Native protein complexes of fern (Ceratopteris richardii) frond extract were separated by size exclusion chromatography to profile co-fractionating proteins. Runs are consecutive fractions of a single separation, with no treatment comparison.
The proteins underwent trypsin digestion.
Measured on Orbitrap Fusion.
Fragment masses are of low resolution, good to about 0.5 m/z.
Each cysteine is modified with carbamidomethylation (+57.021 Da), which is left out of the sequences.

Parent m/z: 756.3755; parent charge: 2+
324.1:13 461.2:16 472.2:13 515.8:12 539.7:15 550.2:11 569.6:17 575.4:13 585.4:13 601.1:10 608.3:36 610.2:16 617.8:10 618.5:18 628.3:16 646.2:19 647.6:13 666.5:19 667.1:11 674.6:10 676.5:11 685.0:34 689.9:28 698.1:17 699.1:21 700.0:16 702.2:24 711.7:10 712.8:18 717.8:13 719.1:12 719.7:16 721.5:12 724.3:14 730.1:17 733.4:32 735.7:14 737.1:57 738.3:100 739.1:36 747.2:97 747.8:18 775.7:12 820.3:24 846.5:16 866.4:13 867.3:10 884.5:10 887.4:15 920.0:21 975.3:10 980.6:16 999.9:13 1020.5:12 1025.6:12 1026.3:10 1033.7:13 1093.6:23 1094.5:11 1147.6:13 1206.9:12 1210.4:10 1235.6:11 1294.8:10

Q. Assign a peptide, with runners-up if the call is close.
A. AM(+15.99)SILNEEFINSK, near certain, 99%

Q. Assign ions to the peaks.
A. 461.2 y4 | 608.3 y5 | 737.1 y6 | 866.4 y7 | 980.6 y8 | 1093.6 y9 | 647.6 y11^2 | 646.2 b6 | 628.3 b6-H2O | 887.4 b8-NH3 | 747.2 p-H2O^2 | 1094.5 y9+i

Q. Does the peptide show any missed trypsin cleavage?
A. No.

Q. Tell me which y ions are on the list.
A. y4, y5, y6, y7, y8, y9 and y11.

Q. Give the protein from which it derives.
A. 2-oxoglutarate dehydrogenase, mitochondrial (KP509_30G033200, A0A8T2R323), residues 569 to 581.

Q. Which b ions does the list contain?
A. b6.